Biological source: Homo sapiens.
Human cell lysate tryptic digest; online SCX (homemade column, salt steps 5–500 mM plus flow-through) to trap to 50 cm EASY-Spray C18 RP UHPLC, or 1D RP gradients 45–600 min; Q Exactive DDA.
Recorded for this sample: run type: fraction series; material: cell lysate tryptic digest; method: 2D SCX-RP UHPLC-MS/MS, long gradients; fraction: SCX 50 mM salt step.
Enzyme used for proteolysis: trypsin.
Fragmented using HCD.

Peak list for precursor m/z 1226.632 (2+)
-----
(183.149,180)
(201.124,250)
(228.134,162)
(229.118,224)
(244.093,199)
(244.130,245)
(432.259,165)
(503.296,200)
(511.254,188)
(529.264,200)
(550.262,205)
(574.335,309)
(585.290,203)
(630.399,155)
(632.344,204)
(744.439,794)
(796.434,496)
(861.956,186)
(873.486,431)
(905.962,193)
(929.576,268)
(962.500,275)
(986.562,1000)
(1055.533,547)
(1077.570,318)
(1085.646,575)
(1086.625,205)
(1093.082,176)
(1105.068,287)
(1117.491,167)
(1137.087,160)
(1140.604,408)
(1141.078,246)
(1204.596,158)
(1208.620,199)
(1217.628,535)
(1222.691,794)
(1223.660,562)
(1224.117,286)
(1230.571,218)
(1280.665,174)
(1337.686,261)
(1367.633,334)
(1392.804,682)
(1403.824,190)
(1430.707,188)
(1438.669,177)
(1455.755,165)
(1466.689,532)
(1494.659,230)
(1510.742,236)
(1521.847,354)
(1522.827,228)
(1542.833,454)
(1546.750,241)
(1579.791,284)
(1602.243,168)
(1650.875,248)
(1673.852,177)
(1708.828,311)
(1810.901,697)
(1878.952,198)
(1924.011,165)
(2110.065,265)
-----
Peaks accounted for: y4 at 432.259, y5 +A at 503.296, y6 +A at 574.335, y8 +GL at 744.439, y9 +E at 873.486, y10 +L at 986.562, y11 +V at 1085.646, y12 +H at 1222.691, y14 +GL at 1392.804, y15 +E at 1521.847, y16 +E at 1650.875, y17 +C(+57.02) at 1810.901, y17^2 at 905.962, y18 +I at 1924.011, y18^2 at 962.500, y20 +GE at 2110.065, y20^2 at 1055.533, y21^2 +V at 1105.068, y22^2 +A at 1140.604, b3 +TAA at 244.130, b6 +VGE at 529.264, b11 at 1117.491, b12 +L at 1230.571, b13 +H at 1367.633, b14 +V at 1466.689, b15 +L at 1579.791, b16 +E at 1708.828, b18 +GL at 1878.952, b6-18 at 511.254, parent-18^2 at 1217.628, int AVG at 228.134
Sequences that fit:
  TAAVGEIC(+57.02)EEGLHVLEGLAASGLR [0.99]
Modifications: carbamidomethylation on C8 | Elemental formula: C104H174N30O36S | Calculated monoisotopic mass: 2451.2428 Da | Explained intensity: 60% | Taxon: Homo sapiens | Observed mass: 2451.249 Da